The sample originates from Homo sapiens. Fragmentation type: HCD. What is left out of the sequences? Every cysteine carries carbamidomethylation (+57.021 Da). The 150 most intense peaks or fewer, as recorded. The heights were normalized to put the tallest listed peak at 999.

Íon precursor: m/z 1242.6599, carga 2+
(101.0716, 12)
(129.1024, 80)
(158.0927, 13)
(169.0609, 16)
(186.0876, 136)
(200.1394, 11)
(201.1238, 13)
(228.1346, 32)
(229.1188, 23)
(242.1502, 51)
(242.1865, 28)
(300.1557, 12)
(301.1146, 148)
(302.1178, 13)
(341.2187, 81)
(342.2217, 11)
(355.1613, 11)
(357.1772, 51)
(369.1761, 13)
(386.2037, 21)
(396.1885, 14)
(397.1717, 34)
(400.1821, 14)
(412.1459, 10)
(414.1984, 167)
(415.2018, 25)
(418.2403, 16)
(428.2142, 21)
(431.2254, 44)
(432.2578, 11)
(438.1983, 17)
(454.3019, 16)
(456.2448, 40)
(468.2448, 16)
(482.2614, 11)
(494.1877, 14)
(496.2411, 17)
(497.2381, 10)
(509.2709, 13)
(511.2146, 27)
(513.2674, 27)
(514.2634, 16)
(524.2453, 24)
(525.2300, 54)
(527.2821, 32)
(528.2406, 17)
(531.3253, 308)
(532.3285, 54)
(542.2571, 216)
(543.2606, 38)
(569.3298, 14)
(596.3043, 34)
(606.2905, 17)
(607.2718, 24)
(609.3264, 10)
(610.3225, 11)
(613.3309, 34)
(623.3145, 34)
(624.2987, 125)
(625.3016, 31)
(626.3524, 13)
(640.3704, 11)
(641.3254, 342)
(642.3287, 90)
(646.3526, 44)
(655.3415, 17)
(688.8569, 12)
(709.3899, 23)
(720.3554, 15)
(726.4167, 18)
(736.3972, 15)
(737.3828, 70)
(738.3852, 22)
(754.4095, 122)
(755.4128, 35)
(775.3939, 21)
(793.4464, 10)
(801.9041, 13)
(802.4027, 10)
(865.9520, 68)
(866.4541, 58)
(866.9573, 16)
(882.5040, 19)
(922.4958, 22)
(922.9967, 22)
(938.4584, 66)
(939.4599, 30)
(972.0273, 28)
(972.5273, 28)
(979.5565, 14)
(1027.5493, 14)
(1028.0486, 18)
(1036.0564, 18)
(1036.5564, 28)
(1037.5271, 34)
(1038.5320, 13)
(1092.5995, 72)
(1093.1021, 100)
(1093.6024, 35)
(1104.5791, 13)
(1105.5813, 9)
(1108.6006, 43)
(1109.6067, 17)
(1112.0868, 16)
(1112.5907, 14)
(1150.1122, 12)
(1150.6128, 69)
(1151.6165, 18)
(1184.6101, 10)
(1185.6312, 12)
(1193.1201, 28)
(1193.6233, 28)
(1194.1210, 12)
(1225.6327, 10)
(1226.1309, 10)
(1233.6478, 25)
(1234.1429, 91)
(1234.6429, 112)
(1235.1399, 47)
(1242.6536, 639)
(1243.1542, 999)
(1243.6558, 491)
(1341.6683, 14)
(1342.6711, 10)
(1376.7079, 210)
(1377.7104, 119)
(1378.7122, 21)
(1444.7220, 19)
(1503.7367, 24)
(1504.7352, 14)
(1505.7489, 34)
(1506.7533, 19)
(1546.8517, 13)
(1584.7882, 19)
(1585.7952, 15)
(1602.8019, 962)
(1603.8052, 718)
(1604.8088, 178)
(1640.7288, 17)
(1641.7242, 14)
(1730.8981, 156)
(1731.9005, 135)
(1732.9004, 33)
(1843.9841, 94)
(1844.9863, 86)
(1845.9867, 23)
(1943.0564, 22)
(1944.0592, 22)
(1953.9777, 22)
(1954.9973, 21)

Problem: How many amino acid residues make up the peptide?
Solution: It contains 22 residues.

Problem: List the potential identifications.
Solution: NADLQVLKPEPELVYEDLRGSV [99%]

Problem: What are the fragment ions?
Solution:
- imm(Q), 101.07
- a2, 158.09
- b2-NH3, 169.06
- b2, 186.09
- internal QV-CO, 200.14
- internal DL-CO, 201.12
- internal QV, 228.13
- internal DL, 229.12
- internal LQ, 242.15
- internal LK, 242.19
- internal ADL, 300.16
- b3, 301.11
- b3 13C, 302.12
- internal LQV, 341.22
- internal LQV 13C, 342.22
- internal DLQ, 357.18
- a4, 386.20
- b4-H2O, 396.19
- b4-NH3, 397.17
- b4, 414.20
- b4 13C, 415.20
- y4, 418.24
- internal ADLQ, 428.21
- internal LQVL, 454.30
- internal DLQV, 456.24
- a5, 514.26
- b5-H2O, 524.25
- b5-NH3, 525.23
- y5, 531.33
- y5 13C, 532.33
- b5, 542.26
- b5 13C, 543.26
- a6, 613.33
- b6-H2O, 623.31
- b6-NH3, 624.30
- b6-NH3 13C, 625.30
- b6, 641.33
- b6 13C, 642.33
- y6, 646.35
- y12^2, 688.86
- a7, 726.42
- b7-H2O, 736.40
- b7-NH3, 737.38
- b7-NH3 13C, 738.39
- b7, 754.41
- b7 13C, 755.41
- y7, 775.39
- y14^2, 801.90
- y14^2 13C, 802.40
- y15^2, 865.95
- y15^2 13C, 866.45
- y15^2 13C2, 866.96
- b8, 882.50
- y16^2, 922.50
- y16^2 13C, 923.00
- y8, 938.46
- y8 13C, 939.46
- y17^2, 972.03
- y17^2 13C, 972.53
- b9, 979.56
- y18-NH3^2, 1027.55
- y18-NH3^2 13C, 1028.05
- y18^2, 1036.06
- y18^2 13C, 1036.56
- y9, 1037.53
- y9 13C, 1038.53
- y19^2, 1092.60
- y19^2 13C, 1093.10
- y19^2 13C2, 1093.60
- b10, 1108.60
- b10 13C, 1109.61
- b19^2, 1112.09
- b19^2 13C, 1112.59
- y20^2, 1150.11
- y10, 1150.61
- y10 13C, 1151.62
- y21^2, 1185.63
- precursor-H2O^2, 1233.65
- precursor-NH3^2, 1234.14
- precursor-NH3^2 13C, 1234.64
- precursor-NH3^2 13C2, 1235.14
- precursor^2, 1242.65
- precursor^2 13C, 1243.15
- precursor^2 13C2, 1243.66
- y12, 1376.71
- y12 13C, 1377.71
- y12 13C2, 1378.71
- y13, 1505.75
- y13 13C, 1506.75
- b14, 1546.85
- y14-H2O, 1584.79
- y14-H2O 13C, 1585.80
- y14, 1602.80
- y14 13C, 1603.81
- y14 13C2, 1604.81
- y15, 1730.90
- y15 13C, 1731.90
- y15 13C2, 1732.90
- y16, 1843.98
- y16 13C, 1844.99
- y16 13C2, 1845.99
- y17, 1943.06
- y17 13C, 1944.06
- b17, 1953.98
- b17 13C, 1955.00

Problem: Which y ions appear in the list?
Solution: y4, y5, y6, y7, y8, y9, y10, y12, y13, y14, y15, y16, y17, y18, y19, y20 and y21.

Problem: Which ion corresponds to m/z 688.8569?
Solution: The annotation at m/z 688.8569 is y12^2, which stands for the last 12 residues (PELVYEDLRGSV), charge 2+.

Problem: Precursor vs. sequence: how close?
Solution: The m/z should be 1242.6527 in theory, so the error is +5.8 ppm.